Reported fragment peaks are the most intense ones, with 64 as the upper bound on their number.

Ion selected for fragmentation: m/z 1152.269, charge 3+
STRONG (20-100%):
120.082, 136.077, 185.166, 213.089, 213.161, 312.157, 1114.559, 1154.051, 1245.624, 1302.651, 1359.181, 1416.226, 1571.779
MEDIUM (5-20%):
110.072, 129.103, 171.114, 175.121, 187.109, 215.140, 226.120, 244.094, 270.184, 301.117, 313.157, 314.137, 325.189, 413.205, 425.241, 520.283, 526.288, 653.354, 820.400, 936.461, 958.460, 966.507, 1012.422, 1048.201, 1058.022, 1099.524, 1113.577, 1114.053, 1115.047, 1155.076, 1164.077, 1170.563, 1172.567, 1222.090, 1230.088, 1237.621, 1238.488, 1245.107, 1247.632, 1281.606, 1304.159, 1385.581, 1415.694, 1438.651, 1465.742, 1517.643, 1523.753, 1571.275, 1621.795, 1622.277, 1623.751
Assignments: y9+ 966.51 | y10+ 1113.58 | y19++ 1114.05 | y21++ 1245.11 | y22++ 1302.65 | y23++ 1359.18 | y24++ 1415.69 | y27++ 1571.28 | y28++ 1621.80 | b2+ 213.16 | b5+ 526.29 | y1-H2O+ 129.10 | y20-NH3++ 1155.08 | a2+ 185.17 | int(PDV) 312.16 | int(TPD) 314.14 | int(TPDV) 413.21 | int(PDVI) 425.24 | int(PDVILD) 653.35 | immonium H 110.07 | immonium F 120.08 | immonium Y 136.08 | y19++ isotope 1114.56 | y27++ isotope 1571.78
Proposed sequence: VITPDVILDYVLESEEIRQEFPNASHAELK [probable]
Mods: none
Molecular formula: C155H244N38O51
Explained intensity: 50%
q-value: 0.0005
From protein: Protein-transporting protein (SEC63, A0A1D8PSM6)
Residues: 264-293
Observed mass: 3453.785 Da
Order not shown by the fragments: V1-I2, P4-D5, Y10-V11, L12-E20, P22-K30

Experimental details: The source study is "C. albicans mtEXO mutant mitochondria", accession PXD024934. The sample comes from Candida albicans. Recorded for this sample: material: isolated mitochondria; extract: FASP trypsin digest. Enzyme: trypsin. How were the spectra acquired? On LTQ Orbitrap Elite, using HCD.